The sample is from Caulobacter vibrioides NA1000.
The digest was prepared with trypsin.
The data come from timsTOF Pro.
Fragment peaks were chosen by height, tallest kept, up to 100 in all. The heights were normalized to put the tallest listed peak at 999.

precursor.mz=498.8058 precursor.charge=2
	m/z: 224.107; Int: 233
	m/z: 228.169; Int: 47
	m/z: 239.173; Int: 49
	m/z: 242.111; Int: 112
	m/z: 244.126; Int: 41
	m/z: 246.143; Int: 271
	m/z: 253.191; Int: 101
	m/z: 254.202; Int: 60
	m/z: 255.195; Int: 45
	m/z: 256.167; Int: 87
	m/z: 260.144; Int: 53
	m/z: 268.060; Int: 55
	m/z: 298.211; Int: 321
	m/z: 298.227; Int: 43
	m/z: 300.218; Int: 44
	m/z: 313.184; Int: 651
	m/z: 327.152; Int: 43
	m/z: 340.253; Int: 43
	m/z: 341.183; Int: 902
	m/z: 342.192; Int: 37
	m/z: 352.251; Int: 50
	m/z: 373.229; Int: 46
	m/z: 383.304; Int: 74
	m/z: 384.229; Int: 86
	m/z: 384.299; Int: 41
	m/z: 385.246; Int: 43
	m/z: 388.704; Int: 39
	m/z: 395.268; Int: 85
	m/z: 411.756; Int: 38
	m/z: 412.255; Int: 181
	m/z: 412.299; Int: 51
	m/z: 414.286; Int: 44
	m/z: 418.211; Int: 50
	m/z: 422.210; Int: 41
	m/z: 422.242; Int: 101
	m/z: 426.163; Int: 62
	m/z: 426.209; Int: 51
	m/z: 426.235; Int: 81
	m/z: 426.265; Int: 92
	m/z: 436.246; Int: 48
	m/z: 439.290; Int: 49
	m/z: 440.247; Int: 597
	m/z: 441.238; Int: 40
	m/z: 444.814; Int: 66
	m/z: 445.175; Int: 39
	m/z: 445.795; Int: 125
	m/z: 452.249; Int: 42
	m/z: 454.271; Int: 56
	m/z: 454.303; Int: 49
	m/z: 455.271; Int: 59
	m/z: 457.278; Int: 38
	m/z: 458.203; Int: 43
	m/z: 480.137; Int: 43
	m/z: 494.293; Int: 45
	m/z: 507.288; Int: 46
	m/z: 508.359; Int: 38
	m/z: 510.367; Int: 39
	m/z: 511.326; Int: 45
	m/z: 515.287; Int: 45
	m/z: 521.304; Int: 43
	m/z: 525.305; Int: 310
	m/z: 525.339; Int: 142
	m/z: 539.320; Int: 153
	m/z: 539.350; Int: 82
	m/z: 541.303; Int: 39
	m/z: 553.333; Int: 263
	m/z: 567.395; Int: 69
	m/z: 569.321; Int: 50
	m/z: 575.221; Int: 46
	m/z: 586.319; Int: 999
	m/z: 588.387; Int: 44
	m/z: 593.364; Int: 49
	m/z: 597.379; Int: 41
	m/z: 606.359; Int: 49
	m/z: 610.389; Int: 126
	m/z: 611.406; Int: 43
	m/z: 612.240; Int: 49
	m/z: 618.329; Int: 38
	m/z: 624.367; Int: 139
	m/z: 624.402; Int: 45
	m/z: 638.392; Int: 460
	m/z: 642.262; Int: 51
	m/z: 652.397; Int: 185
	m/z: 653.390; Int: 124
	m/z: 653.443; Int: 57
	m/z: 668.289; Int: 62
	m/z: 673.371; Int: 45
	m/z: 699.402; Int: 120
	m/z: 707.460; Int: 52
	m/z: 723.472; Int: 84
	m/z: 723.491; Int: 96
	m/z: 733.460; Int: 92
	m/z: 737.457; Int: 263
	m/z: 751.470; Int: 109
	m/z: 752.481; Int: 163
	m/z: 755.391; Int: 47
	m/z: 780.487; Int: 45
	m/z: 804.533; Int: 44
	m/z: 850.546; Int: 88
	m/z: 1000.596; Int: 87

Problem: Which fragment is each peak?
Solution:
m/z 246.143: y2 +VQ
m/z 586.319: y6
m/z 699.402: y7 +L
m/z 298.211: b3 +LAL
m/z 508.359: b5 +LP
m/z 652.397: b7 +SG
m/z 751.470: b8 +V
m/z 850.546: b9 +V
m/z 733.460: b8-H2O
m/z 723.472: a8

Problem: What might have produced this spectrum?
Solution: LALLPSGVVQ - 0.98

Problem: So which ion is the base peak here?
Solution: The m/z 586.319 peak is y6, meaning the last 6 residues (PSGVVQ), charge 1+.

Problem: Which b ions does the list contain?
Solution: b3, b5, b7, b8 and b9.